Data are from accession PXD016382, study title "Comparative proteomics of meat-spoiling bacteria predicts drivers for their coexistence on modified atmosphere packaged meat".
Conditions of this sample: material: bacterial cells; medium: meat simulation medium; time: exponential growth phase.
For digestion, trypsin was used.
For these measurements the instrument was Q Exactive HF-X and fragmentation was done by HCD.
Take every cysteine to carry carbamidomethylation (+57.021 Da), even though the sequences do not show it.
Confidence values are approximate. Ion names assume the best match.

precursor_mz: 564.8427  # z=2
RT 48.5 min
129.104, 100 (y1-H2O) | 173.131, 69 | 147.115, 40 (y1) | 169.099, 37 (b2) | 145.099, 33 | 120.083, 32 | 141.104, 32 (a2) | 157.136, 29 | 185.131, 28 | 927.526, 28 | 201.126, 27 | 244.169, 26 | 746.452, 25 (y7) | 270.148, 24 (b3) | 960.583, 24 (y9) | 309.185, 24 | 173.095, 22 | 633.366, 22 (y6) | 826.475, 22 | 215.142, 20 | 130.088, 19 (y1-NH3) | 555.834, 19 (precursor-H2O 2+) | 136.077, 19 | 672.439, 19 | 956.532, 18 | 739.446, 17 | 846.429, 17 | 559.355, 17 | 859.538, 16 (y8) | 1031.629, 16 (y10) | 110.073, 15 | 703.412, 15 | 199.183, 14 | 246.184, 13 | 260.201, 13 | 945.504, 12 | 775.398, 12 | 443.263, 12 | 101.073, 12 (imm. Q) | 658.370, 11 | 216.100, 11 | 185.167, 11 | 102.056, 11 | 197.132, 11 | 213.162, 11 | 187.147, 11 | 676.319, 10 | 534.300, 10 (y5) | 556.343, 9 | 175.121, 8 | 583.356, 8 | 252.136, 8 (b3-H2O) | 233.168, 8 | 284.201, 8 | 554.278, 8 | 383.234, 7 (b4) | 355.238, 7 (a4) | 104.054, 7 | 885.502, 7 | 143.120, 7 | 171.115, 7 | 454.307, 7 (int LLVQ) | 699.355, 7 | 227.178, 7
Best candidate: PATLLVQTASK
Probability correct: 0.90
Formula: C50H89N13O16 | Calculated mass: 1127.6550 Da | Intensity explained: 36% | Precursor neutral mass: 1127.671 Da | Order not shown by the fragments: Q7-S10